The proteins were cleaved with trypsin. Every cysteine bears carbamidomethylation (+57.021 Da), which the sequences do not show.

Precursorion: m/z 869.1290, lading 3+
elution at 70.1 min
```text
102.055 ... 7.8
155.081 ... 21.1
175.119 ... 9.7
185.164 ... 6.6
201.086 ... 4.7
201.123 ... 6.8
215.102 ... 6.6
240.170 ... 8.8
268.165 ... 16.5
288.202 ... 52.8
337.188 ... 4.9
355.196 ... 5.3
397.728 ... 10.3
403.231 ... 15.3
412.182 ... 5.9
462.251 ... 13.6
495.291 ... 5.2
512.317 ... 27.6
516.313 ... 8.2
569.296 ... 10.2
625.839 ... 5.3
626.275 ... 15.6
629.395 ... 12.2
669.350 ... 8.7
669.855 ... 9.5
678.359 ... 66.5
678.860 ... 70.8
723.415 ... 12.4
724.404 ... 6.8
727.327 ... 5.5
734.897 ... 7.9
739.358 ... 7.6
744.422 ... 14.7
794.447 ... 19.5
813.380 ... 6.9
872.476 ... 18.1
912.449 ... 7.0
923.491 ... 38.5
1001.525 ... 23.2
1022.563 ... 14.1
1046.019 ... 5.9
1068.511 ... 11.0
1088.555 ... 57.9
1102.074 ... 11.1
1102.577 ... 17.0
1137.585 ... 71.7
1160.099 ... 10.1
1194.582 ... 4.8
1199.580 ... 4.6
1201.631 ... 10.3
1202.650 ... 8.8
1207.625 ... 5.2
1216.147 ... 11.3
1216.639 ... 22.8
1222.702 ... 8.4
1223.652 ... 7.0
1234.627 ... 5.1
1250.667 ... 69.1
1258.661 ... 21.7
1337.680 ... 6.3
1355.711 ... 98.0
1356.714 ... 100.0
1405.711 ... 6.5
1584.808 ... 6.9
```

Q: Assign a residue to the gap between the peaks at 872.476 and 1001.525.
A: The two peaks differ by 129.049; this matches glutamate (E), residue mass 129.043.

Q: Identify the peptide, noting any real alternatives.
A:
  KGVNLPNAEVDLPGLSEQDLLDLR - 0.99

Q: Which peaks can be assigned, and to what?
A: 175.119 [y1], 288.202 [y2], 403.231 [y3], 516.313 [y4], 629.395 [y5], 744.422 [y6], 872.476 [y7], 1001.525 [y8], 1088.555 [y9], 1201.631 [y10], 1258.661 [y11], 1355.711 [y12], 678.359 [y12++], 734.897 [y13++], 512.317 [b5], 723.415 [b7], 794.447 [b8], 397.728 [b8++], 923.491 [b9], 462.251 [b9++], 1022.563 [b10], 1137.585 [b11], 569.296 [b11++], 1250.667 [b12], 625.839 [b12++], 1102.074 [b21++], 1216.147 [b23++], 669.350 [y12-H2O++], 268.165 [b3-NH3], 495.291 [b5-NH3], 1207.625 [b23-NH3++], 155.081 [internal-PG], 201.086 [internal-AE], 201.123 [internal-LS], 215.102 [internal-VD], 355.196 [internal-PGLS], 412.182 [internal-PNAE], 626.275 [internal-PNAEVD], 102.055 [immonium E], 669.855 [y12-H2O++ isotope], 678.860 [y12++ isotope], 1102.577 [b21++ isotope], 1216.639 [b23++ isotope], 1356.714 [y12 isotope]

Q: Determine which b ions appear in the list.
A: b5, b7, b8, b9, b10, b11, b12, b21 and b23.